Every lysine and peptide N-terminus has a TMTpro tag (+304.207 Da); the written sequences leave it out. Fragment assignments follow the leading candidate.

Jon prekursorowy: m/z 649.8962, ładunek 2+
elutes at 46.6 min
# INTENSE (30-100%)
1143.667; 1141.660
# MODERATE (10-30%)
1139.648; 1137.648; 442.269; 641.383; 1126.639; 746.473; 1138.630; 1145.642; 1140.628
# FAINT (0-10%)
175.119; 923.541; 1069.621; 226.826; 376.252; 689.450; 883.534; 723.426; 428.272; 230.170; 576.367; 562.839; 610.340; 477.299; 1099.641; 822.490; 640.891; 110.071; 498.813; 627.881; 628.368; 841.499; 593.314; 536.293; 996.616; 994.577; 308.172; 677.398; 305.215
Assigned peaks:
175.119  y1 +R
610.340  y5
723.426  y6 +L
822.490  y7 +V
923.541  y8 +T
376.252  b1 +A
477.299  b2 +T
576.367  b3 +V
689.450  b4 +L
746.473  b5 +G
883.534  b6 +H
442.269  b6++
996.616  b7 +I
498.813  b7++
562.839  b8++ +Q
536.293  y4-NH3
593.314  y5-NH3
640.891  parent-H2O++
641.383  parent-NH3++
308.172  internal LGH
110.071  Imm-H
305.215  tag ion
Sequence: ATVLGHIQR (99%)
Modified residues: only the fixed ones; Calculated monoisotopic mass: 1297.7791 Da; Precursor error: -1.0 ppm; Bond coverage: 8 of 8

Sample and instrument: The digest was prepared with trypsin. What were the spectra measured on? Orbitrap Fusion Lumos.